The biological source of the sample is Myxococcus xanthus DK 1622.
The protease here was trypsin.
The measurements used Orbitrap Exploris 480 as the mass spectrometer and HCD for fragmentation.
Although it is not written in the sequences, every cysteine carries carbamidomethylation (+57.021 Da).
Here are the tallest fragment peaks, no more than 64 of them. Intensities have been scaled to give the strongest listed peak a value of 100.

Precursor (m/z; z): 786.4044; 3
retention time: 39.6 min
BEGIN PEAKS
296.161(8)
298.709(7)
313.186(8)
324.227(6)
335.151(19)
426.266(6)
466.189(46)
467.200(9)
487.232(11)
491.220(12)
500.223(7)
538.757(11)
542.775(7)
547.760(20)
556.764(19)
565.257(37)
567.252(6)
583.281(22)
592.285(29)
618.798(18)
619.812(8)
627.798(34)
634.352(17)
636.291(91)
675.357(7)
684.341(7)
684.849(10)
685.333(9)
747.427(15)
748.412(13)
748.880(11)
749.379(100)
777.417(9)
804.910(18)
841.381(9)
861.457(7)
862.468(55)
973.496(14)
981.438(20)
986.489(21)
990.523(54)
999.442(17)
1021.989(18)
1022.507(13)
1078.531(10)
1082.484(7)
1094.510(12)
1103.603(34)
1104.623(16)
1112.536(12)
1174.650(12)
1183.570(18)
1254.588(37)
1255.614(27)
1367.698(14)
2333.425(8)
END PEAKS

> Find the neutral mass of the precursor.
2356.191 Da = 3 × (m/z − 1.00728).

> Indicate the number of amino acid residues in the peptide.
Length: 22 residues.

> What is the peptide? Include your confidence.
LDHTTTGDGTLAALQLLAVMCR (secure, 99%)

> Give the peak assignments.
313.186 -> internal-ALQ, 335.151 -> y2, 466.189 -> y3, 491.220 -> b10-H2O++, 500.223 -> b10++, 547.760 -> b11-H2O++, 556.764 -> b11++, 565.257 -> y4, 583.281 -> b12-H2O++, 592.285 -> b12++, 618.798 -> b13-H2O++, 627.798 -> b13++, 636.291 -> y5, 684.341 -> b14++, 684.849 -> b14++ M+1, 749.379 -> y6, 804.910 -> b16++, 841.381 -> b8, 861.457 -> b17++, 862.468 -> y7, 973.496 -> y8-NH3, 981.438 -> b10-H2O, 990.523 -> y8, 999.442 -> b10, 1094.510 -> b11-H2O, 1103.603 -> y9, 1112.536 -> b11, 1174.650 -> y10, 1183.570 -> b12, 1254.588 -> b13, 1367.698 -> b14

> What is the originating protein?
Phosphoglucosamine mutase (glmM, Q1D498), residues 344 to 365.

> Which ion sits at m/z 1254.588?
The ion b13 accounts for m/z 1254.588: the first 13 residues (LDHTTTGDGTLAA), charge 1+.

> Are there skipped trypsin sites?
None present.

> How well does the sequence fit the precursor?
Compared with the calculated m/z (786.4032), the error amounts to +1.5 ppm.